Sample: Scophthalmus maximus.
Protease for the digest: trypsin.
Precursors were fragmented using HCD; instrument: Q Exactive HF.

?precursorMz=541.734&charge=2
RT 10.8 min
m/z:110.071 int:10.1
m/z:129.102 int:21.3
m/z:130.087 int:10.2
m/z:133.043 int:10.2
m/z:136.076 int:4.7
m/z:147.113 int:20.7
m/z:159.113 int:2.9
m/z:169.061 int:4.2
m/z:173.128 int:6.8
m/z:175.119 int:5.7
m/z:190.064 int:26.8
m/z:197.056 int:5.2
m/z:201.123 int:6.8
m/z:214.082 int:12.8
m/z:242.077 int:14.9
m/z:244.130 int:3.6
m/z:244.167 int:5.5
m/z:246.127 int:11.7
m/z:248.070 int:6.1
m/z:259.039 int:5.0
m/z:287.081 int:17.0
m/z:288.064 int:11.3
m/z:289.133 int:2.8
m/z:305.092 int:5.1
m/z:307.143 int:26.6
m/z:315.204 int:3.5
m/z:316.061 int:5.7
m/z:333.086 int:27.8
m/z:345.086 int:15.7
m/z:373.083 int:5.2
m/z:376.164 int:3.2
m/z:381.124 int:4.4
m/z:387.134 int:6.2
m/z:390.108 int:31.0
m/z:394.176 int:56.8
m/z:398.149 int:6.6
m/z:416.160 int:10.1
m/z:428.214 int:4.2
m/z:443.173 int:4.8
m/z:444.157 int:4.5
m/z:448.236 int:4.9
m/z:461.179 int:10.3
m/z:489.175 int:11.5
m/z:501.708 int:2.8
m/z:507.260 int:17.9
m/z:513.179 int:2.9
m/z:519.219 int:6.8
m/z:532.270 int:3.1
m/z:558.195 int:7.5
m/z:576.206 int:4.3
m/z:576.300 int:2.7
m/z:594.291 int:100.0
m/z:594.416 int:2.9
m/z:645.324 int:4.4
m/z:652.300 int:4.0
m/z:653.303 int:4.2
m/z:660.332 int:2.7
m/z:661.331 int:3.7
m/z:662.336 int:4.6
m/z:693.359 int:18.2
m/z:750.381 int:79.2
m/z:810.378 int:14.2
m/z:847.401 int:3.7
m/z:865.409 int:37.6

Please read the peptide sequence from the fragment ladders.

For precursor m/z 541.734 and charge 2+: neutral mass 1081.453 Da.

The y ladder begins at 19.018 (water plus a proton) and is read from the C-terminus:
y1 147.113: +128.095 = K
y2 307.143: +160.030 = C(+57.02)
y3 394.176: +87.033 = S
y4 507.260: +113.084 = L/I
y5 594.291: +87.031 = S
y6 693.359: +99.068 = V
y7 750.381: +57.022 = G
y8 865.409: +115.028 = D
MH+ - last y ion: 217.05 = C(+57.02) with the terminal +57.02

From a start of one proton (1.007), the b ions read from the N-terminal end:
b 333.086: +332.079 = a gap, not read here
b 390.108: +57.022 = G
b 489.175: +99.067 = V
b 576.206: +87.031 = S

Peptide matched to the spectrum: (cam)-C(cam)DGVSISC(cam)K, computed mass 1081.453 Da. The masses do not tell L from I, so that choice is not read from the ladders.

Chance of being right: 90%
What each peak is:
| m/z | ion |
|---|---|
| 594.291 | y5 |
| 750.381 | y7 |
| 394.176 | y3 |
| 865.409 | y8 |
| 390.108 | b3 |
| 333.086 | b2 |
| 190.064 | a1 |
| 307.143 | y2 |
| 129.102 | y1-H2O |
| 147.113 | y1 |
| 693.359 | y6 |
| 507.260 | y4 |
| 489.175 | b4 |
| 461.179 | a4 |
| 130.087 | y1-NH3 |
| 133.043 | immonium C(cam) |
| 558.195 | b5-H2O |
| 201.123 | int SI |
| 173.128 | int SI-CO |
| 248.070 | int SC(cam) |
| 305.092 | a2 |
| 576.206 | b5 |
| 847.401 | y8-H2O |
| 244.130 | int GVS |
| 376.164 | y3-H2O |
| 289.133 | y5-NH3^2+ |